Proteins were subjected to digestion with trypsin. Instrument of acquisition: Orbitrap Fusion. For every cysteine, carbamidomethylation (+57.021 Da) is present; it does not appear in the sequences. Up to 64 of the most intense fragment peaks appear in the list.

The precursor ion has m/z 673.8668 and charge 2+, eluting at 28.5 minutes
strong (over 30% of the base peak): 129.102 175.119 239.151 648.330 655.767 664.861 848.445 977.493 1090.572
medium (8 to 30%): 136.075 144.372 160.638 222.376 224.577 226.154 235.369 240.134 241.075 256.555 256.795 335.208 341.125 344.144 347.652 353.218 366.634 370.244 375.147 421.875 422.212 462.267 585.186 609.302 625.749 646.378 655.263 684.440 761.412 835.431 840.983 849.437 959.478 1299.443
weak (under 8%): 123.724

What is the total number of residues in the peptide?
12 residues in total.

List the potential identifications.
{"QKLESLGESSLR": "99%"}

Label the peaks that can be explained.
y1 175.119; b2-H2O 239.151; b2-NH3 240.134; b3-NH3 353.218; b3 370.244; y4 462.267; y6 648.330; prec-H2O++ 664.861; y7 761.412; y8 848.445; y9-H2O 959.478; y9 977.493; y10 1090.572

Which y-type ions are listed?
y1, y4, y6, y7, y8, y9 and y10.